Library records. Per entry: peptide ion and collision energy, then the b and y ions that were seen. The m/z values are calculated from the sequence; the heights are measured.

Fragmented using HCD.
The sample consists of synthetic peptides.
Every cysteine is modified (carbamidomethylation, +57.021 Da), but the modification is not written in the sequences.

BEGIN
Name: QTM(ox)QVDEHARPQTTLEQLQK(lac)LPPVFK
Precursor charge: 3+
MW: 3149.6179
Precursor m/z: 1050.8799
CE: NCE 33
147.113  42 [y1]
197.128  25 [y3^2]
230.114  29 [b2]
294.181  288 [y2]
377.149  64 [b3]
393.250  22 [y3]
490.302  117 [y4]
505.208  16 [b4]
587.355  999 [y5]
700.439  64 [y6]
900.555  48 [y7]
941.442  34 [b16^2]
1005.471  27 [b17^2]
1028.614  40 [y8]
1048.099  17 [y17^2]
1062.013  52 [b18^2]
1083.618  38 [y18^2]
1126.042  66 [b19^2]
1141.698  34 [y9]
1152.147  26 [y19^2]
1212.543  16 [b10]
1216.668  24 [y20^2]
1226.100  19 [b20^2]
1269.757  22 [y10]
1282.642  25 [b21^2]
1323.716  29 [y22^2]
1387.745  26 [y23^2]
1429.229  19 [b24^2]
END

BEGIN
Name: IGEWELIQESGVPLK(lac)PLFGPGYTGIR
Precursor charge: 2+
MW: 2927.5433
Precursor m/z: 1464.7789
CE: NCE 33
171.113  31 [b2]
175.119  54 [y1]
300.155  81 [b3]
345.224  31 [y3]
446.272  36 [y4]
486.235  53 [b4]
615.277  258 [b5]
728.361  254 [b6]
763.410  85 [y7]
820.431  220 [y8]
841.445  95 [b7]
967.500  91 [y9]
969.504  30 [b8]
1080.584  24 [y10]
1098.547  39 [b9]
1160.615  35 [b21^2]
1177.636  688 [y11]
1242.600  39 [b11]
1341.668  27 [b12]
1377.723  99 [b25^2]
1377.753  99 [y12]
1587.889  999 [y14]
1686.958  26 [y15]
1743.979  78 [y16]
1831.011  100 [y17]
1960.054  52 [y18]
END

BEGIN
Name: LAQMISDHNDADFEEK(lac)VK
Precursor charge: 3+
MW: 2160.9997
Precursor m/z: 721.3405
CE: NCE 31
147.113  553 [y1]
185.128  999 [b2]
246.181  352 [y2]
313.187  869 [b3]
426.229  182 [y6^2]
444.228  328 [b4]
446.297  432 [y3]
483.743  11 [y7^2]
557.312  230 [b5]
563.253  25 [b10^2]
575.340  421 [y4]
598.772  8 [b11^2]
633.796  29 [y10^2]
644.344  27 [b6]
656.285  52 [b12^2]
702.326  366 [y11^2]
704.383  557 [y5]
759.839  114 [y12^2]
794.341  217 [b14^2]
803.355  708 [y13^2]
851.451  508 [y6]
858.862  23 [b15^2]
859.897  735 [y14^2]
896.429  25 [b8]
925.417  911 [y15^2]
966.478  365 [y7]
989.447  256 [y16^2]
1008.454  72 [b17^2]
1010.472  43 [b9]
1024.965  526 [y17^2]
1037.515  247 [y8]
1125.499  25 [b10]
1152.542  315 [y9]
1196.536  16 [b11]
1266.585  326 [y10]
1311.563  81 [b12]
1403.644  132 [y11]
1587.674  10 [b14]
1605.703  131 [y13]
1716.717  19 [b15]
1718.787  13 [y14]
1849.827  3 [y15]
END

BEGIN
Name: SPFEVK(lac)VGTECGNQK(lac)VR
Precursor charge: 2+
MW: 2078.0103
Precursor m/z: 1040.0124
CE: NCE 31
175.119  999 [y1]
185.092  386 [b2]
274.187  286 [y2]
332.160  527 [b3]
461.203  896 [b4]
474.303  124 [y3]
509.266  96 [b9^2]
560.271  979 [b5]
602.362  45 [y4]
653.803  104 [b11^2]
716.405  191 [y5]
760.388  866 [b6]
773.426  253 [y6]
809.914  36 [y13^2]
859.456  415 [b7]
916.477  20 [b8]
952.957  190 [b16^2]
1062.500  42 [y8]
1220.569  613 [y10]
1477.663  22 [b13]
END

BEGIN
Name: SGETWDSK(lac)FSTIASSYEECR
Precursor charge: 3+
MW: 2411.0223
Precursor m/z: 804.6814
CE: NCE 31
145.061  426 [b2]
175.119  999 [y1]
232.600  12 [y3^2]
274.103  421 [b3]
375.151  248 [b4]
378.653  56 [y5^2]
482.206  69 [b8^2]
557.745  35 [y9^2]
561.230  52 [b5]
649.780  63 [b11^2]
676.257  52 [b6]
706.322  19 [b12^2]
785.357  26 [b14^2]
930.362  8 [y7]
963.405  485 [b8]
1110.474  142 [b9]
1163.002  40 [y19^2]
1197.506  51 [b10]
1298.554  22 [b11]
1302.563  32 [y11]
1482.675  37 [b13]
END

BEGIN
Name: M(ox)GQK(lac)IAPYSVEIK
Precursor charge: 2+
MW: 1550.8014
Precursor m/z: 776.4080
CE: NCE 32
147.113  999 [y1]
205.064  118 [b2]
260.197  93 [y2]
333.123  529 [b3]
389.239  55 [y3]
407.710  36 [b7^2]
488.308  88 [y4]
489.242  9 [b8^2]
510.292  52 [y9^2]
533.239  582 [b4]
575.340  47 [y5]
646.323  134 [b5]
703.355  26 [b12^2]
717.360  387 [b6]
738.403  40 [y6]
814.413  20 [b7]
835.456  516 [y7]
906.493  674 [y8]
1019.577  254 [y9]
1219.693  206 [y10]
1292.619  33 [b11]
END

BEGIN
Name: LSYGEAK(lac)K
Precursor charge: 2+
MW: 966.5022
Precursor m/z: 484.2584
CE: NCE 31
147.113  122 [y1]
201.123  496 [b2]
347.229  249 [y2]
364.187  14 [b3]
384.200  198 [y6^2]
411.206  6 [b7^2]
418.266  306 [y3]
421.208  10 [b4]
427.716  9 [y7^2]
547.309  187 [y4]
550.251  16 [b5]
604.330  848 [y5]
621.288  57 [b6]
767.393  999 [y6]
854.425  791 [y7]
END

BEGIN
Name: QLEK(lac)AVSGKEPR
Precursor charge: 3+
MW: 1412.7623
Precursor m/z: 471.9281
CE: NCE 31
175.119  605 [y1]
242.150  127 [b2]
265.158  46 [y4^2]
272.172  999 [y2]
293.669  35 [y5^2]
337.185  239 [y6^2]
386.719  135 [y7^2]
401.214  108 [y3]
422.238  200 [y8^2]
507.285  30 [b9^2]
522.296  163 [y9^2]
571.309  11 [b4]
586.331  158 [y5]
586.817  158 [y10^2]
642.346  30 [b5]
673.363  532 [y6]
772.431  120 [y7]
843.468  101 [y8]
END

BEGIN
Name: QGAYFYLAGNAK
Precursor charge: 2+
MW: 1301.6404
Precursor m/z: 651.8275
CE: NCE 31
147.113  999 [y1]
186.087  132 [b2]
218.150  48 [y2]
257.124  114 [b3]
287.171  30 [y6^2]
332.193  20 [y3]
389.214  96 [y4]
420.188  5 [b4]
460.251  91 [y5]
573.336  92 [y6]
736.399  100 [y7]
883.467  49 [y8]
1046.531  72 [y9]
1174.589  30 [y11]
END

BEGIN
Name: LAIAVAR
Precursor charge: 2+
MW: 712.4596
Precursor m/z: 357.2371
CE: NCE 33
175.119  999 [y1]
185.128  84 [b2]
246.156  34 [y2]
345.224  60 [y3]
416.262  433 [y4]
529.346  346 [y5]
END

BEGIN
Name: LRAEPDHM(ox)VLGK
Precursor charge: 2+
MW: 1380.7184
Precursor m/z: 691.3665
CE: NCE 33
147.113  86 [y1]
204.134  236 [y2]
270.192  40 [b2]
317.218  298 [y3]
341.230  17 [b3]
410.209  526 [b7^2]
416.287  108 [y4]
470.272  175 [b4]
483.727  999 [b8^2]
533.261  458 [b9^2]
563.322  28 [y5]
589.803  124 [b10^2]
618.314  17 [b11^2]
682.352  506 [b6]
700.381  93 [y6]
819.411  166 [b7]
912.461  60 [y8]
966.446  46 [b8]
1065.515  59 [b9]
1178.599  30 [b10]
1235.620  24 [b11]
END

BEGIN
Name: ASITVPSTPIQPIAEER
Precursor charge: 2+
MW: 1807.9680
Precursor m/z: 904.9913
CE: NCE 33
159.076  40 [b2]
175.119  168 [y1]
272.160  121 [b3]
304.162  25 [y2]
373.208  20 [b4]
433.204  30 [y3]
472.277  133 [b5]
504.241  19 [y4]
569.329  544 [b6]
757.409  34 [b8]
967.546  999 [b10]
1537.822  106 [y14]
END